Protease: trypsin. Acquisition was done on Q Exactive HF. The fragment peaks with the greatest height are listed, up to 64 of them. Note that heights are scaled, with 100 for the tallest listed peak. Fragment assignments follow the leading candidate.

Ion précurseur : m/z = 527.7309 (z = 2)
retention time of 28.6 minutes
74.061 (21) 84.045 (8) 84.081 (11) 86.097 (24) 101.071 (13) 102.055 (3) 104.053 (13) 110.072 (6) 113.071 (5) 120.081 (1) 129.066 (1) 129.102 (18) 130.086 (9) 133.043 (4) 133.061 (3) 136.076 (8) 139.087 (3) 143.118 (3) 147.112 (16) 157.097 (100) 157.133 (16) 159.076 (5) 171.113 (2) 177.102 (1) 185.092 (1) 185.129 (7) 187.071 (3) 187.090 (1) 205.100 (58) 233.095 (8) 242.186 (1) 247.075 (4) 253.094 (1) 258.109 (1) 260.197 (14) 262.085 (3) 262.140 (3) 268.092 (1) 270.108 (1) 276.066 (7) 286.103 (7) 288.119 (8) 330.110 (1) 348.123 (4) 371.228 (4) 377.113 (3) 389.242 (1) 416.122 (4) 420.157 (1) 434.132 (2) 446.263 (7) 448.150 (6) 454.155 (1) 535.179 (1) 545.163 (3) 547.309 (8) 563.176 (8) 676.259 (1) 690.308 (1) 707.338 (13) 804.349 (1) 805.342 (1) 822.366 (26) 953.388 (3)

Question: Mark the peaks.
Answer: 74.061 is a1 | 84.045 is immonium E-H2O | 84.081 is immonium K-NH3 | 86.097 is immonium L/I | 102.055 is immonium E | 104.053 is immonium M | 129.102 is y1-H2O | 130.086 is y1-NH3 | 133.043 is immonium C(cam) | 147.112 is y1 | 159.076 is TG internal | 187.071 is GE internal | 205.100 is a2 | 233.095 is b2 | 242.186 is y2-H2O | 247.075 is MD internal | 260.197 is y2 | 262.085 is C[Carbamidomethyl]T internal | 270.108 is TGE-H2O internal | 276.066 is DC[Carbamidomethyl] internal | 288.119 is TGE internal | 330.110 is b3-H2O | 348.123 is b3 | 371.228 is y3-H2O | 377.113 is DC[Carbamidomethyl]T internal | 389.242 is y3 | 434.132 is DC[Carbamidomethyl]TG internal | 446.263 is y4 | 448.150 is C[Carbamidomethyl]TGE internal | 547.309 is y5 | 690.308 is y6-NH3 | 707.338 is y6 | 804.349 is y7-H2O | 805.342 is y7-NH3 | 822.366 is y7

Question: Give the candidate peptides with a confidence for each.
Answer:
* TMDC[Carbamidomethyl]TGEIK (confidence 99%)

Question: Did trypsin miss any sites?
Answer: There are none.

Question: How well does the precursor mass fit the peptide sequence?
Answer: The theoretical value, m/z 527.7308, yields a relative error of +0.2 ppm.

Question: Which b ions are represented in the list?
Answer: b2 and b3.